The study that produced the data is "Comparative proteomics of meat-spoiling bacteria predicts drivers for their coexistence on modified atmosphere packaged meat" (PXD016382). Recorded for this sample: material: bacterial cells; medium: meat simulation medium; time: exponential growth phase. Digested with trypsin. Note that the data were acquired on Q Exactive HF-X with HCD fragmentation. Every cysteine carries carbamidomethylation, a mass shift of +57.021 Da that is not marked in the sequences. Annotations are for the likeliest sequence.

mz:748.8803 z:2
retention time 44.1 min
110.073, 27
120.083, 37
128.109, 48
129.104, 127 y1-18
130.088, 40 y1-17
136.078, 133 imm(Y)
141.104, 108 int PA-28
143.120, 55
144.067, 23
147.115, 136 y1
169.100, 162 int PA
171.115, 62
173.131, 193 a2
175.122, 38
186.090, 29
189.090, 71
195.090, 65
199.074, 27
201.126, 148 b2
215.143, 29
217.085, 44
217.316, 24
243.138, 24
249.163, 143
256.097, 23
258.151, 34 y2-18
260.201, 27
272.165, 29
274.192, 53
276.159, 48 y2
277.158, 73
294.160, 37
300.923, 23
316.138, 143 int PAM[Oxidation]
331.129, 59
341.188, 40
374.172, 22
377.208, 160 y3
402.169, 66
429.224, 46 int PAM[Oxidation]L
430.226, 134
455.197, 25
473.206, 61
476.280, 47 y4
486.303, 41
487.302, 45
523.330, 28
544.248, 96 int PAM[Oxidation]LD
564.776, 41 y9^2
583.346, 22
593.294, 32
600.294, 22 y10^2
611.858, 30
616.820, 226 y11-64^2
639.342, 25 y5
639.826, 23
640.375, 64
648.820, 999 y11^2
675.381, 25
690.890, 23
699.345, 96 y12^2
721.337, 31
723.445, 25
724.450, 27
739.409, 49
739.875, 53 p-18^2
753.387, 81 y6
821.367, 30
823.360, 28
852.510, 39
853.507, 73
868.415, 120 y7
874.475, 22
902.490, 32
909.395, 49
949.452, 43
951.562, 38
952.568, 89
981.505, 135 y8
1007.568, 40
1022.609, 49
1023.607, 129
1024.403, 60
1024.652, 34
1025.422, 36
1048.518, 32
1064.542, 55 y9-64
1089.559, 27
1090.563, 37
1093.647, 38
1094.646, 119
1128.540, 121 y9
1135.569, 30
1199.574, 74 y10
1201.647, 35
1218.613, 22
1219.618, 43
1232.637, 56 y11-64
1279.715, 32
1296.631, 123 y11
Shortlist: {"VTPAM[Oxidation]LDNYVTEK": "secure, 99%"}
Calculated monoisotopic mass: 1495.7228 Da
Mass error: +15.5 ppm
Cleavages seen: 12 of 12
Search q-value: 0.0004
Measured neutral mass: 1495.746 Da